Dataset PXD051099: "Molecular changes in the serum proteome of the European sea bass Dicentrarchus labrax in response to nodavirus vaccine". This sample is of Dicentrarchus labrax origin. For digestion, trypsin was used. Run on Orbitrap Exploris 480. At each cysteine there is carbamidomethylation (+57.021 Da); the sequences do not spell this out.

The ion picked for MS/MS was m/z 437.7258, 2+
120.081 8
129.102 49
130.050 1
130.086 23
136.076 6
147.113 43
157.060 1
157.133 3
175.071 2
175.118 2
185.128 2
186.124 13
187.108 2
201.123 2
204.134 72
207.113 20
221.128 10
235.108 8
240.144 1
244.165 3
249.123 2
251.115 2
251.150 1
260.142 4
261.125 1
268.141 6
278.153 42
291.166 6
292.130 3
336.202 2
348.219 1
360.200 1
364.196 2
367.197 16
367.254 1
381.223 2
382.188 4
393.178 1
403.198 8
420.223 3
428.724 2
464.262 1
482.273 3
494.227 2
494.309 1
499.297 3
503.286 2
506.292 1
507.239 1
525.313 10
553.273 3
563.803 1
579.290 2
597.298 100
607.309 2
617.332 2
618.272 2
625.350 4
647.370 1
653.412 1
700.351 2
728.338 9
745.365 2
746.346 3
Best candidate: [-17.0265]-QRITDMK
P(correct): 99%
Alternative assignments: nothing close
Mods: cyclisation to pyroglutamate on the N-terminus | Theoretical neutral mass: 873.4378 Da | Error: -0.9 ppm | Share of listed intensity explained: 55% | Backbone bonds with an ion: 5 of 6 | Protein match: Fibrinogen C-terminal domain-containing protein (fga, A0A8C4DM08) | Location: 130-136 | Measured neutral mass: 873.437 Da | Order taken from the database: Q1-R2
Fragment matches: b5 at 597.298 | y1-H2O at 129.102 | y1 at 147.113 | y2 at 278.153 | y1-NH3 at 130.086 | b6 at 728.338 | b2 at 268.141 | y2-H2O at 260.142 | b4 at 482.273 | b3 at 381.223 | precursor-H2O++ at 428.724 | b2-NH3 at 251.115 | y5 at 607.309 | b3-NH3 at 364.196 | y4 at 494.227 | b5-H2O at 579.290 | a2 at 240.144 | y3 at 393.178 | y2-NH3 at 261.125 | b4-H2O at 464.262